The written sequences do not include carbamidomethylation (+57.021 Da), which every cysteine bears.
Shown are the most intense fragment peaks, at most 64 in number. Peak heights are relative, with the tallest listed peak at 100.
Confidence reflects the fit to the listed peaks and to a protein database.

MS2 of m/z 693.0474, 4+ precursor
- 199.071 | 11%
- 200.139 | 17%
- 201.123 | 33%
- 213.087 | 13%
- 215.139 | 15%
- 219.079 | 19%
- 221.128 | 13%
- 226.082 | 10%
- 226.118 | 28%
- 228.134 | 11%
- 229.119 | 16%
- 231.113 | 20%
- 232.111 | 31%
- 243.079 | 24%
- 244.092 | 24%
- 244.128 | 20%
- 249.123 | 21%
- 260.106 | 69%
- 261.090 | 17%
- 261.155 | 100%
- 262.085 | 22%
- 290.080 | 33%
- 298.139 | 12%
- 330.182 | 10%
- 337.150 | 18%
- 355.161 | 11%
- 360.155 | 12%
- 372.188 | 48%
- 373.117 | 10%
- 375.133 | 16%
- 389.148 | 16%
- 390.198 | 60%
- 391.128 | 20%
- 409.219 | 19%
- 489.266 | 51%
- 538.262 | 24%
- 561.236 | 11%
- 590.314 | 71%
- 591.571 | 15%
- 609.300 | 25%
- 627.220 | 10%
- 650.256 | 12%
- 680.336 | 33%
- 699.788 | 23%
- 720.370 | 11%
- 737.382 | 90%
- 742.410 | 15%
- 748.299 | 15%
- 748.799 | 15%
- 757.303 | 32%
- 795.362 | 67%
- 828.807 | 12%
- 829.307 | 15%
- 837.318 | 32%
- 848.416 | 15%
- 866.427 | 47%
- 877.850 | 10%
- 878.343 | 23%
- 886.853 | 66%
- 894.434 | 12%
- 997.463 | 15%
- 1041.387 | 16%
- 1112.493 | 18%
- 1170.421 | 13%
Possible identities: {"VCETLENHYHDMQDMEFTVENK": 0.99}
Monoisotopic mass: 2768.1517 Da; Organism: Roseburia intestinalis; Precursor neutral mass: 2768.160 Da; Order not shown by the fragments: V1-C2, T4-D11, M12-Q13, N21-K22
Assignments: {"TV internal": 201.123, "TL internal": 215.139, "FT-CO internal": 221.128, "EN-H2O internal": 226.082, "VE internal": 229.119, "FT-H2O internal": 231.113, "a2": 232.111, "ME-H2O internal": 243.079, "EN internal": 244.092, "y2-NH3": 244.128, "FT internal": 249.123, "b2": 260.106, "ME internal": 261.090, "y2": 261.155, "CE-CO internal": 262.085, "CE internal": 290.080, "y3-H2O": 372.188, "CET-H2O internal": 373.117, "DMQ internal": 375.133, "b3": 389.148, "y3": 390.198, "CET internal": 391.128, "y4": 489.266, "y5": 590.314, "b14 3+": 591.571, "b11 2+": 699.788, "y6": 737.382, "y7-H2O": 848.416, "y7": 866.427, "b14-H2O 2+": 877.850, "b14-NH3 2+": 878.343, "b14 2+": 886.853, "y8": 997.463, "y9": 1112.493}
Likely also present: AKEMIFTCDSVDAAEAYR/3 at m/z 692.99, with b2 200.139, y3 409.219, y4 538.262, y5 609.300, y6 680.336, b6 720.370, y7 795.362, y8 894.434

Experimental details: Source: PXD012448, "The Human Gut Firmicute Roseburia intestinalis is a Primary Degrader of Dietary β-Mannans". This sample is of Roseburia intestinalis L1-82 origin. Sample details: strain: L1-82; genome: PRJNA30005; medium: YCFA with 0.5% glucose; time: mid-exponential phase. The digest was prepared with trypsin. The instrument was Q Exactive, and the fragmentation method was HCD.